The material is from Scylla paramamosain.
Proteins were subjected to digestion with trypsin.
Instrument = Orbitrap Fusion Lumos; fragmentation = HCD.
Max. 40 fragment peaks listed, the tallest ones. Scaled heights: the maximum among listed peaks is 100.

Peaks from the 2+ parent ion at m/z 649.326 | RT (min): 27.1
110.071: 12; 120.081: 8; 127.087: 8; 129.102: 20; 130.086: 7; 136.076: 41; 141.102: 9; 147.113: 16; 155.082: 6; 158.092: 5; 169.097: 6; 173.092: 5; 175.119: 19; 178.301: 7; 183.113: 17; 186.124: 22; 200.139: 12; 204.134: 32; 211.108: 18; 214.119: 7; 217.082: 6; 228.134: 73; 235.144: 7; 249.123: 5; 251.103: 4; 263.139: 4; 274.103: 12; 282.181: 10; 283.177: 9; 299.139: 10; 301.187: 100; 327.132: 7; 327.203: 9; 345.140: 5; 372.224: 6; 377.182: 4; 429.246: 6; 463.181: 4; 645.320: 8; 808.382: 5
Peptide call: INVYYSEGAPGK (99%)
Elemental formula: C59H88N14O19; Monoisotopic mass: 1296.6350 Da; Share of listed intensity explained: 84%; Backbone bonds with an ion: 9 of 11; Protein: Tubulin beta chain (O3P69_020278, A0AAW0TKQ6); Protein positions: 52-63; Taxon: Scylla paramamosain
Assignments: 127.09 internal PG-CO, 129.10 y_1-H2O, 130.09 y_1-NH3, 136.08 imm(Y), 141.10 internal AP-CO, 147.11 y_1, 155.08 internal PG, 169.10 internal AP, 186.12 y_2-H2O, 200.14 a_2, 204.13 y_2, 211.11 b_2-NH3, 214.12 internal NV, 217.08 internal SE, 228.13 b_2, 235.14 internal VY-CO, 251.10 internal YS, 263.14 internal VY, 274.10 internal SEG, 283.18 y_3-H2O, 299.14 internal YY-CO, 301.19 y_3, 327.13 internal YY, 327.20 b_3, 345.14 internal SEGA, 372.22 y_4, 377.18 internal NVY, 429.25 y_5, 645.32 y_7, 808.38 y_8